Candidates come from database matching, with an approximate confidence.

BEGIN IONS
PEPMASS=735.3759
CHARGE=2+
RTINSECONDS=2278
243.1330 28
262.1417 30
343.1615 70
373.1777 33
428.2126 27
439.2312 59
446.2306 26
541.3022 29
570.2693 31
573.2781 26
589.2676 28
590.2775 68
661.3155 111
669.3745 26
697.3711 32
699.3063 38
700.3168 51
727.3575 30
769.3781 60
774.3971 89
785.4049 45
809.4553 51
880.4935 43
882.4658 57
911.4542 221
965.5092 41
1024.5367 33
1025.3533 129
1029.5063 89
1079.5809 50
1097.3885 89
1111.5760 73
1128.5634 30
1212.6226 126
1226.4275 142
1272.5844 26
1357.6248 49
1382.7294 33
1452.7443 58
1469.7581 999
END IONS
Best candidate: SGLTSLHLAAQEDK
Assignment confidence: 90%
Modifications: none
Formula: C62H104N18O23
Calculated monoisotopic mass: 1468.7522 Da
Mass error: -10.1 ppm
Backbone bonds with an ion: 10 of 13
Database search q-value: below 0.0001
Protein: Ankyrin-2 (ANK2, Q01484)
Protein positions: 694-707
Species: Homo sapiens
Observed mass: 1468.737 Da
Stretches of unproven order: G2-L3, A10-Q11, D13-K14
Interpreted peaks: precursor+ (1469.7581), y8+ (911.4542), y11+ (1212.6226), y6+ (661.3155), y7+ (774.3971), y10+ (1111.5760), y5+ (590.2775), int. TSLH (439.2312), b8+ (809.4553), b11+ (1079.5809), b9+ (880.4935), y3-H2O+ (373.1777), y13+ (1382.7294), y9+ (1024.5367), y2+ (262.1417), b6-H2O+ (541.3022), b5-H2O+ (428.2126), b5+ (446.2306)

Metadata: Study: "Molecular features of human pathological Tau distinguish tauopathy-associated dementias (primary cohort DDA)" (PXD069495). Organism of origin: Homo sapiens. The sample: material: cerebral cortex; clinical group: chronic traumatic encephalopathy; extract: sarkosyl-insoluble fraction. Proteolysis: trypsin. The instrument in this experiment was timsTOF Pro.